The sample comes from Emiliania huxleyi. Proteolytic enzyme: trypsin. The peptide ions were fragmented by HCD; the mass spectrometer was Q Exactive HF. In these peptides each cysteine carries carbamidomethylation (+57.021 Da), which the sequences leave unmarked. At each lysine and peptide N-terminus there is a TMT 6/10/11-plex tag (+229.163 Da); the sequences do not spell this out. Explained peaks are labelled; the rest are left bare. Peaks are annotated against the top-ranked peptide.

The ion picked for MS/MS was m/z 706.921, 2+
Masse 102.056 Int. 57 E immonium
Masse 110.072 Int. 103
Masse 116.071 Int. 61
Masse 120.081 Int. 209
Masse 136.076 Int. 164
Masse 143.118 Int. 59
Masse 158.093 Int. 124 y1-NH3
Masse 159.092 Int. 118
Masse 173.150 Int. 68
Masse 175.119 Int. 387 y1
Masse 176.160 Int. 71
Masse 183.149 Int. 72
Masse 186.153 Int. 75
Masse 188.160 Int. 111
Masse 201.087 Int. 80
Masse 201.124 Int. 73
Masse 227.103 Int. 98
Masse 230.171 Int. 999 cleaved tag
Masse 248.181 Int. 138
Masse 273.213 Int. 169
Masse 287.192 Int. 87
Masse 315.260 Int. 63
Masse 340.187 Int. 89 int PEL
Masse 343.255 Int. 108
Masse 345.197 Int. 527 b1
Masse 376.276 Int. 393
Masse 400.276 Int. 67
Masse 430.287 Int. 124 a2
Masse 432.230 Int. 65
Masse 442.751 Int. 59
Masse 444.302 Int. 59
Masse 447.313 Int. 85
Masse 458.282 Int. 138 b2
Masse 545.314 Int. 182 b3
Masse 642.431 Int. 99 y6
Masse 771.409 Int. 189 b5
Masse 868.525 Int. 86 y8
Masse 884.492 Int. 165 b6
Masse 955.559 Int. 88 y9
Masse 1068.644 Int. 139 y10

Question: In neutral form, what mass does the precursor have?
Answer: Computed: 1411.827 Da. Method: (m/z − 1.00728) × 2.

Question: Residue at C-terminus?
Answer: That is arginine (R).

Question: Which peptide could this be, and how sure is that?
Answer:
  DISPELLAAVR, probability 99%

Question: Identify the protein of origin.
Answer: Monooxygenase FAD-binding protein (EMIHUDRAFT_467294, R1FKH0), residues 63 to 73.

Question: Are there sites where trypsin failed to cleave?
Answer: No missed cleavages.